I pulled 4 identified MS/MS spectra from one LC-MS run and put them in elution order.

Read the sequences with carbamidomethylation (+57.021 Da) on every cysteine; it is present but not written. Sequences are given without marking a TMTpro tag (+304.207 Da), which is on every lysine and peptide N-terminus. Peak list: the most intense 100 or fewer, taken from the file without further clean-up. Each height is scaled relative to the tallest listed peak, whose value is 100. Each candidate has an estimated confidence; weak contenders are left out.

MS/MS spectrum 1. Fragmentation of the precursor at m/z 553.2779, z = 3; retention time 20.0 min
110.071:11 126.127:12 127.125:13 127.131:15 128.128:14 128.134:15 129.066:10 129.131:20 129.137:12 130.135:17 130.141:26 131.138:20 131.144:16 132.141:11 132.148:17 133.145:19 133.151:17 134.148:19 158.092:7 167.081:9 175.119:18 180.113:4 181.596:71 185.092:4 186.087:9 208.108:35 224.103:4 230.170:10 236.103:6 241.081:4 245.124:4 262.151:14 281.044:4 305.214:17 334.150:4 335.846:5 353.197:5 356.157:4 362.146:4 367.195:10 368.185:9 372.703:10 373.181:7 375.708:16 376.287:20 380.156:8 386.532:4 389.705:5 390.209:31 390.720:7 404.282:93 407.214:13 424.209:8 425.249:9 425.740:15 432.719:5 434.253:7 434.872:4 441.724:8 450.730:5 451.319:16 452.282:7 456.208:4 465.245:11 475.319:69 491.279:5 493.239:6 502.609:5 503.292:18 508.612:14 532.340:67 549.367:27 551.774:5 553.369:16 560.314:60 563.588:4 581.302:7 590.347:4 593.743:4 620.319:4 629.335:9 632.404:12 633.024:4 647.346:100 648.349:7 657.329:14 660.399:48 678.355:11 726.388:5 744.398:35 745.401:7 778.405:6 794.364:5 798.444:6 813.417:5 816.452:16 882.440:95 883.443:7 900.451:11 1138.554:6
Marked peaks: 647.346 = y6; 404.282 = b1; 475.319 = b2; 532.340 = b3; 560.314 = y5; 660.399 = b4; 744.398 = y7; 390.209 = y3; 130.141 = reporter ion; 376.287 = a1; 131.138 = reporter ion; 129.131 = reporter ion; 133.145 = reporter ion; 134.148 = reporter ion; 175.119 = y1; 503.292 = y4; 133.151 = reporter ion; 305.214 = intact tag; 132.148 = reporter ion; 130.135 = reporter ion; 131.144 = reporter ion; 816.452 = b6-H3PO4; 128.134 = reporter ion; 127.131 = reporter ion; 262.151 = y2; 128.128 = reporter ion; 127.125 = reporter ion; 407.214 = y8-H3PO4++; 632.404 = a4; 129.137 = reporter ion; 126.127 = reporter ion; 900.451 = y9-H3PO4; 132.141 = reporter ion; 129.066 = int AG; 372.703 = y7++; 186.087 = int GQ; 629.335 = y6-H2O; 167.081 = int PS-H2O; 158.092 = y1-NH3; 373.181 = y3-NH3; 648.349 = y6 iso1; 745.401 = y7 iso1; 726.388 = y7-H2O; 813.417 = y8-H3PO4; 450.730 = y9-H3PO4++; 185.092 = int PS; 245.124 = y2-NH3
Ranked matches: {"VAGQSS(ph)PSGIQSR": "98%"}
Formula: C59[13C]7H114N19[15N]2O26P
Cleavages seen: 11 of 12
Organism: Mus musculus

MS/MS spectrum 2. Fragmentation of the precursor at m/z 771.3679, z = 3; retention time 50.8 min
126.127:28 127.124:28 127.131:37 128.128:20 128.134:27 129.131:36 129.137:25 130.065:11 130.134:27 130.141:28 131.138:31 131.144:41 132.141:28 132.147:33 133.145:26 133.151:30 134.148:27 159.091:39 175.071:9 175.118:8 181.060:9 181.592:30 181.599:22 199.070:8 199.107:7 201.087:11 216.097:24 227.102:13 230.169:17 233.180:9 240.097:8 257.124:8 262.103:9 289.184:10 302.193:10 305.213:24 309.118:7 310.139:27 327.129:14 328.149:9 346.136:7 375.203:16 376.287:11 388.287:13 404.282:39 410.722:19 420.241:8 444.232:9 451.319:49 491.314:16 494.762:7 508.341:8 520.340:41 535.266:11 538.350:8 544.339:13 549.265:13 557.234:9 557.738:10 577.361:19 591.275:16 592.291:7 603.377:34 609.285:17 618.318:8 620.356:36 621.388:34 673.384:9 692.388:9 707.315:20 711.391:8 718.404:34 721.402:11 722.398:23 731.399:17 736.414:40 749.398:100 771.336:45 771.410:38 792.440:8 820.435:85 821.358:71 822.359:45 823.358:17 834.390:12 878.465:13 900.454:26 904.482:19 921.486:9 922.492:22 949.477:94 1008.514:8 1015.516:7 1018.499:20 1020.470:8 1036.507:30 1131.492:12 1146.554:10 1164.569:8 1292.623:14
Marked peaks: 749.398 = b4; 949.477 = b6; 820.435 = b5; 451.319 = y1; 520.340 = y2-H3PO4; 131.144 = reporter ion; 736.414 = y4-H3PO4; 404.282 = b1; 159.091 = immonium W; 127.131 = reporter ion; 129.131 = reporter ion; 620.356 = b3; 621.388 = y3-H3PO4; 132.147 = reporter ion; 131.138 = reporter ion; 133.151 = reporter ion; 1036.507 = b7; 127.124 = reporter ion; 130.141 = reporter ion; 132.141 = reporter ion; 126.127 = reporter ion; 134.148 = reporter ion; 128.134 = reporter ion; 130.134 = reporter ion; 133.145 = reporter ion; 129.137 = reporter ion; 305.213 = intact tag; 216.097 = int SQ; 922.492 = y5-H3PO4; 1018.499 = b7-H2O; 128.128 = reporter ion; 491.314 = b2; 1292.623 = b9; 834.390 = y4; 1131.492 = y6-NH3; 721.402 = a4; 201.087 = int EA; 376.287 = a1; 1146.554 = b8-H2O; 921.486 = a6; 618.318 = y2; 257.124 = int QQ; 1164.569 = b8; 1008.514 = a7; 792.440 = a5; 1020.470 = y5
Ranked matches: {"VSEEAESQQWDTS(ph)K": "95%"}
Formula: C83[13C]14H153N20[15N]4O38P
Cleavages seen: 12 of 13
Organism: Mus musculus

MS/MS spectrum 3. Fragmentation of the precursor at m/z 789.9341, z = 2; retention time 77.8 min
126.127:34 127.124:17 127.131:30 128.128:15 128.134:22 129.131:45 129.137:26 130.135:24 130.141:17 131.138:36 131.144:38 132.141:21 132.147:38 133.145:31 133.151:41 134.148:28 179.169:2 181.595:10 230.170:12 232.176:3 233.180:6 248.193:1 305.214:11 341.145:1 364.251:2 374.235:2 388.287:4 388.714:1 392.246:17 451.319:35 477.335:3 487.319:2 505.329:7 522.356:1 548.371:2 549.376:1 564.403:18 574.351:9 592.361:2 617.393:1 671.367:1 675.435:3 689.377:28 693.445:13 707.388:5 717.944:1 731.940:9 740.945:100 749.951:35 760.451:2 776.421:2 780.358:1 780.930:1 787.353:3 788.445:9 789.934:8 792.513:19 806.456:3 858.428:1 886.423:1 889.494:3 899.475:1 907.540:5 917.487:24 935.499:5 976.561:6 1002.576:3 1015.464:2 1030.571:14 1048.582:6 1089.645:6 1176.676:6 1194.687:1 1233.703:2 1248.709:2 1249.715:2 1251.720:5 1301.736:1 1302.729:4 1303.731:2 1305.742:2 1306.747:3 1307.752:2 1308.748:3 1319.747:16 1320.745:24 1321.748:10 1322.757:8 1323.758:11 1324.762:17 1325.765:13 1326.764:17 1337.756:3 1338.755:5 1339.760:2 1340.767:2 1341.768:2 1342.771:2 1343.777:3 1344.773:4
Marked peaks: 740.945 = p-H3PO4++; 129.131 = reporter ion; 133.151 = reporter ion; 132.147 = reporter ion; 131.144 = reporter ion; 131.138 = reporter ion; 451.319 = y1; 126.127 = reporter ion; 133.145 = reporter ion; 127.131 = reporter ion; 134.148 = reporter ion; 689.377 = b4-H3PO4; 129.137 = reporter ion; 917.487 = b6-H3PO4; 130.135 = reporter ion; 128.134 = reporter ion; 132.141 = reporter ion; 792.513 = y4; 564.403 = y2; 392.246 = b1; 130.141 = reporter ion; 127.124 = reporter ion; 128.128 = reporter ion; 1030.571 = b7-H3PO4; 693.445 = y3; 305.214 = intact tag; 574.351 = b3-H3PO4; 789.934 = p++; 505.329 = b2; 1089.645 = y7-H3PO4; 976.561 = y6-H3PO4; 907.540 = y5; 787.353 = b4; 477.335 = a2; 675.435 = y3-H2O; 364.251 = a1; 1015.464 = b6; 487.319 = b2-H2O; 858.428 = a5; 886.423 = b5; 780.930 = p-H2O++
Ranked matches: {"SLS(ph)DVEIK": "99%"}
Formula: C54[13C]14H118N11[15N]4O24P
Cleavages seen: 7 of 7
Organism: Mus musculus

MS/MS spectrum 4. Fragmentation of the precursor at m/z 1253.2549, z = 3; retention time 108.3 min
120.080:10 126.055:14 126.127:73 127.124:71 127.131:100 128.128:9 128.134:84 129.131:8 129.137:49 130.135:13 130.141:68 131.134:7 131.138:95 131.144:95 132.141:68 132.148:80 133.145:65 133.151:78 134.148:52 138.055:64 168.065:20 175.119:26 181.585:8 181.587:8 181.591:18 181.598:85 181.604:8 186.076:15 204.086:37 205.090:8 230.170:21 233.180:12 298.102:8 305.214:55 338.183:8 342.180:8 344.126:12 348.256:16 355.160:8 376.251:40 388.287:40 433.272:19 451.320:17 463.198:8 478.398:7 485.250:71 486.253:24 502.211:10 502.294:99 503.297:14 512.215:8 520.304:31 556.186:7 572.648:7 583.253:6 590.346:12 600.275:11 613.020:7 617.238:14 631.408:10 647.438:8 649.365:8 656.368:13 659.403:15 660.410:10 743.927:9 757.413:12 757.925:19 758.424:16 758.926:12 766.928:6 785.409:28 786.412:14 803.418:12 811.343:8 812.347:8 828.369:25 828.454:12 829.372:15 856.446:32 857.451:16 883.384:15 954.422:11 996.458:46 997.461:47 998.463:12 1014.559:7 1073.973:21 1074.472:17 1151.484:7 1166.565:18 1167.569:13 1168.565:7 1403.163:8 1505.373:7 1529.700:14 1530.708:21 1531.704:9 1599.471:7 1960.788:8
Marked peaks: 127.131 = reporter ion; 502.294 = b3-H3PO4; 131.144 = reporter ion; 131.138 = reporter ion; 128.134 = reporter ion; 132.148 = reporter ion; 133.151 = reporter ion; 126.127 = reporter ion; 127.124 = reporter ion; 485.250 = y3; 130.141 = reporter ion; 132.141 = reporter ion; 133.145 = reporter ion; 305.214 = intact tag; 134.148 = reporter ion; 129.137 = reporter ion; 997.461 = y8 iso1; 996.458 = y8; 376.251 = b1; 856.446 = b7-H3PO4; 785.409 = b6-H3PO4; 175.119 = y1; 828.369 = y6; 486.253 = y3 iso1; 1530.708 = y13 iso1; 757.925 = b10-H3PO4++; 433.272 = b2; 1166.565 = y10; 758.424 = b10-H3PO4++ iso1; 857.451 = b7-H3PO4 iso1; 348.256 = a1; 883.384 = b6; 829.372 = y6 iso1; 659.403 = int PEK; 503.297 = b3-H3PO4 iso1; 1529.700 = y13; 786.412 = b6-H3PO4 iso1; 617.238 = int PPFCD; 1167.569 = y10 iso1; 130.135 = reporter ion; 656.368 = b5-H3PO4; 344.126 = int PMD; 998.463 = y8 iso2; 758.926 = b10-H3PO4++ iso2; 954.422 = b7; 600.275 = b3; 120.080 = immonium F; 660.410 = int PEK iso1; 502.211 = int PPFC; 128.128 = reporter ion; 1531.704 = y13 iso2; 811.343 = y6-NH3; 342.180 = int PPF; 355.160 = int PGEA; 512.215 = int PAPMD; 129.131 = reporter ion; 812.347 = y6-NH3 iso1; 338.183 = y2; 1168.565 = y10 iso2; 131.134 = reporter ion; 583.253 = y4-NH3
Ranked matches: {"AGS(ph)PGEAPEKPPFCDFSEGLPAPMDFYR": "99%"}
Formula: C154[13C]14H248N35[15N]4O52PS2
Cleavages seen: 12 of 27
Organism: Mus musculus

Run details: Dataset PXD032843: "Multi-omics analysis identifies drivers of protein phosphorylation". The specimen is from Mus musculus. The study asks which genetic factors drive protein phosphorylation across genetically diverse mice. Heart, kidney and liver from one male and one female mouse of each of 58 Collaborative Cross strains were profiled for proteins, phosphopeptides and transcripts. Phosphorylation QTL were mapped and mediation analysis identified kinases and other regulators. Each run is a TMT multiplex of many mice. Sample conditions: strain: Collaborative Cross strains (mixed in multiplex); material: heart; treatment: fasted 6 hours; extract: Fe-NTA phosphopeptide enrichment; multiplexed samples: male and female mice of 58 Collaborative Cross strains plus pooled reference. Enzyme used for proteolysis: trypsin. Fragmentation was done with HCD.